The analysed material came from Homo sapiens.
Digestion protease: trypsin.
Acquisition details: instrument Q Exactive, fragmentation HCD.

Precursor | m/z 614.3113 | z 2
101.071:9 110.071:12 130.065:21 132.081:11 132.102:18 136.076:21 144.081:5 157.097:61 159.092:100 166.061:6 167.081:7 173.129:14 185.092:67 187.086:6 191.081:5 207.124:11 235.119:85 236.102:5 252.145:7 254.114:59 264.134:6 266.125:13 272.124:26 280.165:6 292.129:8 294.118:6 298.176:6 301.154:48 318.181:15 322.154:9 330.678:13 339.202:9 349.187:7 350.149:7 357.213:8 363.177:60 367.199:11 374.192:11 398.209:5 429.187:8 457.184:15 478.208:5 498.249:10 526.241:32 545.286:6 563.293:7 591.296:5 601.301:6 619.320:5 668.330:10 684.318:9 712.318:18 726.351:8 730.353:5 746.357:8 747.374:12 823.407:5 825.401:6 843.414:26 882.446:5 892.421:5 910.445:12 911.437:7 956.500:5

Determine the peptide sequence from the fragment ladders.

Charge 2+ and m/z 614.3113 put the neutral mass of the precursor at 1226.608 Da.

y series, read from the C-terminus, beginning at water plus a proton (19.018):
y1 132.102: +113.084 = L/I
y2 318.181: +186.079 = W
y 746.357: +428.176 = a gap that this step does not resolve
y 843.414: +97.057 = P
y 956.500: +113.086 = L/I
The last y ion falls 271.12 short of MH+, which corresponds to perhaps D + R (order unknown)

For the b series, read from the N-terminus and start from a proton (1.007):
b2 185.092: +184.085 = perhaps P + S (order unknown)
b3 272.124: +87.032 = S
b 619.320: +347.196 = a gap that this step does not resolve
b 747.374: +128.054 = Q
b 910.445: +163.071 = Y
The whole peptide (MH+ - H2O) lies 299.16 above the last b ion, matching perhaps L/I + W (order unknown)

b 619.320 plus y 746.357 differs from the neutral mass plus two protons by 137.05 = H

What the steps support is (184.085 Da)SLPHQYWL; they leave the rest open. Mass does not tell L from I, so L stands for either.

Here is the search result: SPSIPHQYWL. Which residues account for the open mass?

Gap 184.085 -> SP (184.085)
Peptide mass: 1226.608 Da (calculated).

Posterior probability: 99%
Ion assignments:
101.071,immonium Q
110.071,immonium H
132.102,y1
136.076,immonium Y
157.097,a2
159.092,immonium W
167.081,b2-18
185.092,b2
207.124,int. PH-28
235.119,int. PH
254.114,b3-18
264.134,int. QY-28
266.125,int. HQ
272.124,b3
280.165,int. PSI-18
292.129,int. QY
298.176,int. PSI
301.154,b6-18^2+
318.181,y2
322.154,int. YW-28
350.149,int. YW
363.177,int. PHQ
367.199,b4-18
374.192,b7^2+
429.187,int. HQY
478.208,int. QYW
526.241,int. PHQY
591.296,y4-18
619.320,b6
712.318,int. PHQYW
730.353,b7-17
746.357,y5
747.374,b7
843.414,y6
882.446,a8
910.445,b8
956.500,y7